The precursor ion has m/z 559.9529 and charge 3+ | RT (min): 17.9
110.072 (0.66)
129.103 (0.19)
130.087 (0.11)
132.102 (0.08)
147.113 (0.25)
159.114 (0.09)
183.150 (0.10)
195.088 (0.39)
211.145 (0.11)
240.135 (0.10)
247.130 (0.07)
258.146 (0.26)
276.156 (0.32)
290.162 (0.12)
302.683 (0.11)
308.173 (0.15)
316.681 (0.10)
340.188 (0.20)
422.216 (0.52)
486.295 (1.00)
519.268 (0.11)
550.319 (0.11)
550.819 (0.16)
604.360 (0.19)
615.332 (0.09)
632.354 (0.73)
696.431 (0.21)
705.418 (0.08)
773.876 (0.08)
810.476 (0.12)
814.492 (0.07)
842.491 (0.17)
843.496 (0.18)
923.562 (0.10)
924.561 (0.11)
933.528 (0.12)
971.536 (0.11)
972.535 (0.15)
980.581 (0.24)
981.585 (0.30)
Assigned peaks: 132.102 (y1+), 247.130 (y2+), 773.876 (b14++)
Best candidate: TDEKAGAKEKEIMDI
Confidence in the match: 0.60

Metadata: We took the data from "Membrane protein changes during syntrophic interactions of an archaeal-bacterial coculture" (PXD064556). The study's record names Nitratidesulfovibrio vulgaris str. Hildenborough and Methanococcus maripaludis S2. Sample details: material: whole cells; medium: CCMA medium, anaerobic, 37 °C; time: stationary phase. Cleaved with trypsin. MS instrument: Orbitrap Exploris 480 | fragmentation: HCD.